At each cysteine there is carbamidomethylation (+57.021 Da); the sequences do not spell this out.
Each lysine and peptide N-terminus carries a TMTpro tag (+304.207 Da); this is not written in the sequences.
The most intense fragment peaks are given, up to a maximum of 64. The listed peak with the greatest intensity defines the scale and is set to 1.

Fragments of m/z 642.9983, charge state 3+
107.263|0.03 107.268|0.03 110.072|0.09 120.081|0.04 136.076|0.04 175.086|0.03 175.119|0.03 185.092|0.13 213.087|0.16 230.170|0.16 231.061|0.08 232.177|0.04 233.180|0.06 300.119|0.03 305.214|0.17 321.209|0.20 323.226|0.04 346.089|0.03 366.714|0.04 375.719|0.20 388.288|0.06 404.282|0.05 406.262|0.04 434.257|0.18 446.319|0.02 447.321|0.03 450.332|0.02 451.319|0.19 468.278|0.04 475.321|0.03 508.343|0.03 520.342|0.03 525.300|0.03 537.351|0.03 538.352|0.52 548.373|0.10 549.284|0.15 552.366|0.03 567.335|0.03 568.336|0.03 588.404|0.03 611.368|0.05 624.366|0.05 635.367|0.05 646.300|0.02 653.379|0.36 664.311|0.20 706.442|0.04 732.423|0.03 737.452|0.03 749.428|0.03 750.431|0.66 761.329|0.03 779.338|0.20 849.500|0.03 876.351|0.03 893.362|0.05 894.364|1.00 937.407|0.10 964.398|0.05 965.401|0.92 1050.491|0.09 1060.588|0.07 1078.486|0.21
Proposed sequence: EDDDDALVPDSK (0.99)
Elemental formula: C69[13C]14H133N15[15N]4O32
Error: +0.8 ppm
Explained intensity: 78%
Bonds covered: 11 of 11
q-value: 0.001
Protein's organism: Homo sapiens
Order not shown by the fragments: none
Peak labels:
int PD-CO 185.092
int PD 213.087
int DD 231.061
int PDS 300.119
intact tag 305.214
int DDD 346.089
y4-H2O++ 366.714
y4++ 375.719
a1 406.262
b1 434.257
y1 451.319
y2-H2O 520.342
y2 538.352
b2 549.284
y3-H2O 635.367
b3-H2O 646.300
y3 653.379
b3 664.311
y4-H2O 732.423
y4 750.431
b4-H2O 761.329
b4 779.338
y5 849.500
b5-H2O 876.351
b5 894.364
a6 937.407
b6 965.401
a7 1050.491
b7 1078.486

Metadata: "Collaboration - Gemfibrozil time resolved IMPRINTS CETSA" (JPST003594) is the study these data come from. The sample material stems from Homo sapiens. Conditions of this sample: strain: PC3; fraction: 17. Cleavage enzyme: trypsin. How were the spectra acquired? On Q Exactive, using HCD.